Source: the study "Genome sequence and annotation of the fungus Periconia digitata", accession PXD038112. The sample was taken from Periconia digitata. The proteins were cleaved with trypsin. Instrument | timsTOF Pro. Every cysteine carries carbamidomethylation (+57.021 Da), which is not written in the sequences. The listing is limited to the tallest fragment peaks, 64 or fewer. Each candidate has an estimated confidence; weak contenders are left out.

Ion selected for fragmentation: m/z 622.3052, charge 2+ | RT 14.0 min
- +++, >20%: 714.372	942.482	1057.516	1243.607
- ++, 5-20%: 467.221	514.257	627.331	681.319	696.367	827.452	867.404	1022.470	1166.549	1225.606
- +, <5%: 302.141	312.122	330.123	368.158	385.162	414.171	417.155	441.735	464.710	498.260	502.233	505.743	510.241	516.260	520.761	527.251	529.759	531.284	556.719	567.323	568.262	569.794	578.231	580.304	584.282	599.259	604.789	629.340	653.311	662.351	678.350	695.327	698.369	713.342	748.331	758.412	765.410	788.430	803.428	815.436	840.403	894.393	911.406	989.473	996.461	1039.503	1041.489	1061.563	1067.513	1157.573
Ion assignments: 417.155 b4; 467.221 int(SLHE); 514.257 y4; 569.794 y10-H2O^2+; 599.259 b6-H2O; 627.331 y5; 696.367 y6-H2O; 714.372 y6; 827.452 y7; 867.404 b8; 942.482 y8; 996.461 b9; 1039.503 y9-H2O; 1057.516 y9; 1243.607 parent
Likeliest peptide: SVDDLSLHETK (confident, 99%)
Elemental formula: C52H86N14O21 | Mass error: -10.7 ppm | Bonds covered: 8 of 10 | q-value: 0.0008 | Neutral mass: 1242.596 Da | Peptide ends: one end was not made by the enzyme | Order taken from the database: S1-V2, T10-K11